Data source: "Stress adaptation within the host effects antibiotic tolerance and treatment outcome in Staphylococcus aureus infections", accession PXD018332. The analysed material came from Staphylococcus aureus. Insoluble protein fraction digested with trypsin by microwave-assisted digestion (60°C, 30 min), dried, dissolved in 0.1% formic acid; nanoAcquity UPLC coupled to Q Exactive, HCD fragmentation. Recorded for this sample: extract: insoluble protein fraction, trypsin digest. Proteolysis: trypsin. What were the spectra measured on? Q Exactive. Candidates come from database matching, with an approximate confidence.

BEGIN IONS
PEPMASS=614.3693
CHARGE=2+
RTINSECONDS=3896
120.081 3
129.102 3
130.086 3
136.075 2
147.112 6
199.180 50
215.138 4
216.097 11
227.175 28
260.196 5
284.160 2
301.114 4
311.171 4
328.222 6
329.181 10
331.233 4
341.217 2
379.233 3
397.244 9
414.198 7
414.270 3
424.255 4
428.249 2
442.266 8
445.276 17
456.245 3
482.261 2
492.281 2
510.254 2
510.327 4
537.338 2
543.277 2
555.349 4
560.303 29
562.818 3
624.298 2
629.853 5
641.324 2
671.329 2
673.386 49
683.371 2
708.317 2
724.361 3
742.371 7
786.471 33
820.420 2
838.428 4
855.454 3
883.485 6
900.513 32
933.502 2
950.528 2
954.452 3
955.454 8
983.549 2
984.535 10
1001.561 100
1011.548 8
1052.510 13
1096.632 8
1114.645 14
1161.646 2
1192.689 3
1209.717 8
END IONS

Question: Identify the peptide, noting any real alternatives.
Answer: ILTNLLDNALK 99%

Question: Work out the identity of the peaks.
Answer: 1001.561 (y9) | 199.180 (a2) | 673.386 (y6) | 786.471 (y7) | 900.513 (y8) | 560.303 (y5) | 227.175 (b2) | 445.276 (y4) | 1114.645 (y10) | 216.097 (internal TN) | 329.181 (internal LTN) | 984.535 (y9-NH3) | 1096.632 (y10-H2O) | 442.266 (b4) | 414.198 (internal LDNA) | 147.112 (y1) | 328.222 (b3) | 883.485 (y8-NH3) | 260.196 (y2) | 311.171 (internal LTN-H2O) | 215.138 (internal LT) | 555.349 (b5) | 331.233 (y3) | 301.114 (internal DNA) | 424.255 (b4-H2O) | 129.102 (y1-H2O) | 414.270 (a4) | 130.086 (y1-NH3) | 456.245 (internal NLLD) | 492.281 (y9-H2O^2) | 537.338 (b5-H2O) | 543.277 (y5-NH3) | 983.549 (y9-H2O) | 950.528 (b9-H2O) | 428.249 (y4-NH3) | 341.217 (internal NLL)

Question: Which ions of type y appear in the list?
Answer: y1, y2, y3, y4, y5, y6, y7, y8, y9 and y10.

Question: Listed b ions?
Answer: b2, b3, b4 and b5.

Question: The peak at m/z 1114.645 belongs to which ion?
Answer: Ion: y10. m/z: 1114.645. Corresponds to the last 10 residues (LTNLLDNALK), charge 1+.

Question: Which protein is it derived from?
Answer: Histidine protein kinase SaeS (saeS, Q99VR8), residues 242 to 252.